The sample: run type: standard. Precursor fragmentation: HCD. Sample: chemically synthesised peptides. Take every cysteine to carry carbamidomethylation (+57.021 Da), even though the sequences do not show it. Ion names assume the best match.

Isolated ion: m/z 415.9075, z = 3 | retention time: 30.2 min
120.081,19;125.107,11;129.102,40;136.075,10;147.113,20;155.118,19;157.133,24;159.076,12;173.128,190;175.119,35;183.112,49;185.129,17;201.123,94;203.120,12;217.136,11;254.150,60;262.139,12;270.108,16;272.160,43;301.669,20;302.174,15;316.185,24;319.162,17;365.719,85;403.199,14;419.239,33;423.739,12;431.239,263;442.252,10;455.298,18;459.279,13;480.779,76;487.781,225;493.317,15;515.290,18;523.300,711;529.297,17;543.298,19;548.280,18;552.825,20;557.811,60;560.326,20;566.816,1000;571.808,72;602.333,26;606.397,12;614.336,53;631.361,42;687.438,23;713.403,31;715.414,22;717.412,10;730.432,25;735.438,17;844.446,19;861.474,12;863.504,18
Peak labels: int. AL-28 = 157.13, int. SA = 159.08, a2 = 173.13, y1 = 175.12, b2-18 = 183.11, int. AL = 185.13, b2 = 201.12, b3-18 = 254.15, b3 = 272.16, y6^2 = 316.19, y7^2 = 365.72, int. SALM = 403.20, y8^2 = 431.24, y4-17 = 442.25, y4 = 459.28, y9^2 = 487.78, y10^2 = 523.30, y5-17 = 543.30, y11-18^2 = 557.81, y5 = 560.33, y11^2 = 566.82, y6-17 = 614.34, y6 = 631.36, y7-17 = 713.40, y7 = 730.43, y8 = 861.47
Putative peptide: LSALMVATGRAR (confidence 99%)
Modifications: none; Precursor mass error: -1.3 ppm; Matched intensity: 82%; Bonds covered: 9 of 11; Observed mass: 1244.701 Da